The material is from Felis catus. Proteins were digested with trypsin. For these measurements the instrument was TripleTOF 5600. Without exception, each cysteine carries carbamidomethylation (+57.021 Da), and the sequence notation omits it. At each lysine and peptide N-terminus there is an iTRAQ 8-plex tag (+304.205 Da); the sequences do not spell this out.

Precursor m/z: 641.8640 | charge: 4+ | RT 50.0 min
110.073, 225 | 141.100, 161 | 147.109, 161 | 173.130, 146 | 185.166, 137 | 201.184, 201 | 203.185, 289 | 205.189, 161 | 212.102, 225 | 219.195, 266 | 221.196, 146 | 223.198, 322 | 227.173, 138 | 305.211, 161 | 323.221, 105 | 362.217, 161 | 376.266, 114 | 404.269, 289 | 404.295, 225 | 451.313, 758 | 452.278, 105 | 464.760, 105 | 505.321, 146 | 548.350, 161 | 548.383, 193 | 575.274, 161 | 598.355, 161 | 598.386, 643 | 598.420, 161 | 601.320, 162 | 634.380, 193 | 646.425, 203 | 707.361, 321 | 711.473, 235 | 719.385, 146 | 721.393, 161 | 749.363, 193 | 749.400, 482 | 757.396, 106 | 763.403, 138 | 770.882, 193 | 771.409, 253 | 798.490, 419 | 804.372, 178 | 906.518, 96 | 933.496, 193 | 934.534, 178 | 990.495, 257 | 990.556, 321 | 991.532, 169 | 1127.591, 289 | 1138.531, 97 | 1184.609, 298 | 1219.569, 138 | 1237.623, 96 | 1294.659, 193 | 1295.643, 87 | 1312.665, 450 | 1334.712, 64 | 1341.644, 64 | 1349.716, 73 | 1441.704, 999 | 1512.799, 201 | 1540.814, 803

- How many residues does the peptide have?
  The peptide has 18 residues.

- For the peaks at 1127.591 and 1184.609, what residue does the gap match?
  Taking the difference yields 57.018, in agreement with glycine (G), residue mass 57.021.

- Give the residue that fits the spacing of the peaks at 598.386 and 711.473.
  A difference of 113.087 is observed; it matches leucine or isoleucine (L/I), residue mass 113.084.

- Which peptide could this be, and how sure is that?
  1. VETDLAGHGQEVLISLFK - 0.99

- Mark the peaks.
  1441.704 is b11+, 1540.814 is b12+, 451.313 is y1+, 598.386 is y2+, 749.400 is b4+, 1312.665 is b10+, 798.490 is y4+, 990.556 is b7+, 1184.609 is b9+, 1127.591 is b8+, 711.473 is y3+, 110.073 is immonium H, 1512.799 is a12+, 634.380 is b3+, 1294.659 is b10-H2O+, 305.211 is whole tag, 505.321 is a2+, 227.173 is LI internal, 1295.643 is b10-NH3+

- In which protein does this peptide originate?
  Myoglobin (GLNG, M3WCL7), residues 18 to 35.

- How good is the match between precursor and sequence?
  A theoretical m/z of 641.8691 puts the error at -7.9 ppm.

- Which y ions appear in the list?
  y1, y2, y3 and y4.

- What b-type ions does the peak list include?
  b3, b4, b7, b8, b9, b10, b11 and b12.